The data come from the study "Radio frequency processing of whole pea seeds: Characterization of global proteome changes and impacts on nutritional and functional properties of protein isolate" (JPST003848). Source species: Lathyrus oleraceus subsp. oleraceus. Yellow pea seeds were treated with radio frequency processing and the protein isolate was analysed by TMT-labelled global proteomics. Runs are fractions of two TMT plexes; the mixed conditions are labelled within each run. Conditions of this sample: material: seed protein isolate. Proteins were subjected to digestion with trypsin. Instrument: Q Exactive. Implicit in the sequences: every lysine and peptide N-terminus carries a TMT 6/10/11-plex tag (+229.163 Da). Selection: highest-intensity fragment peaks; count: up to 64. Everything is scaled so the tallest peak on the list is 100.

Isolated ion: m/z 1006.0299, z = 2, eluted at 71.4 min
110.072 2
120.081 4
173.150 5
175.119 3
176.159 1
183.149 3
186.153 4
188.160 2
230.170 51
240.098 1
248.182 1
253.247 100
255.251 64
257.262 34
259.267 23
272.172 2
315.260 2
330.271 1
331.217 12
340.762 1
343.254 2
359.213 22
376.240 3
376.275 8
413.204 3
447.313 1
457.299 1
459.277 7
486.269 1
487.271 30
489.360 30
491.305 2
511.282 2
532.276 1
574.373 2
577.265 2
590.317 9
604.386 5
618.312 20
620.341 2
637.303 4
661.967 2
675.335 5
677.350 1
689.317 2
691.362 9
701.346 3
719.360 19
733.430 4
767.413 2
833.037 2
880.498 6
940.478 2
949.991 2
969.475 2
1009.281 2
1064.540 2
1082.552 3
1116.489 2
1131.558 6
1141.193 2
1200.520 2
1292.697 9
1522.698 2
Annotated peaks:
ion	m/z
immonium F	120.081
whole tag	230.170
a1	331.217
b1	359.213
internal-PLSD	413.204
a2	459.277
b2	487.271
y2	489.360
a3	590.317
y3	604.386
b3	618.312
internal-PLSDFE	689.317
a4	691.362
b4-H2O	701.346
b4	719.360
y4	733.430
y5	880.498
b12++	940.478
y7-H2O	1064.540
y7	1082.552
b8	1131.558
y9	1292.697
b11	1522.698
Plausible peptides:
1. EQMTPLSDFEDKI (0.50)
2. EQMTPLSDFEDKL (0.50)
Leucine and isoleucine cannot be told apart here.
Neutral mass: 2010.045 Da